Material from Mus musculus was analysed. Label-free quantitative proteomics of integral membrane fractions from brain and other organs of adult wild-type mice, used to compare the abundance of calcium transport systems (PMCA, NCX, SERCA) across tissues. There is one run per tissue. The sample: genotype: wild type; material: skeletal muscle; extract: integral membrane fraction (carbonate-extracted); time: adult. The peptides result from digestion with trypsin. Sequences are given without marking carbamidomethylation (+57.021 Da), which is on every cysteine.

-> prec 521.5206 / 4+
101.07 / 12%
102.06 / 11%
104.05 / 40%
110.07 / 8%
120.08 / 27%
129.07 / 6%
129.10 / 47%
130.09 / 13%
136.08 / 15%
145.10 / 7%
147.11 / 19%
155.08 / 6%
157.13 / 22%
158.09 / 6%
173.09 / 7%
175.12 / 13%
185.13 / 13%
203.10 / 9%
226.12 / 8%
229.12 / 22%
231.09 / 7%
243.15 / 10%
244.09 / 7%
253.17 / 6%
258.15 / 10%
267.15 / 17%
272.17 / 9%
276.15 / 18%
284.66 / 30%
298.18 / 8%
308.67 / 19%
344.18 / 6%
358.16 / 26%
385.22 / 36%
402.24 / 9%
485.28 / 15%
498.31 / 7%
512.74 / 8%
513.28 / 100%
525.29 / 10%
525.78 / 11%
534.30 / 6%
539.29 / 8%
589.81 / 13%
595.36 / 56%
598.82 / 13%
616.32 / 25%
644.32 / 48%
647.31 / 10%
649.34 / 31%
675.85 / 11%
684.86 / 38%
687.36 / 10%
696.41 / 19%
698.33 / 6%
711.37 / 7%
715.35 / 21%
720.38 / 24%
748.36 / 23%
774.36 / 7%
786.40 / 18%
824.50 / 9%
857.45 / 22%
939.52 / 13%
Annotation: no ion series assigned
Ranked matches: not identified
Precursor neutral mass: 2082.053 Da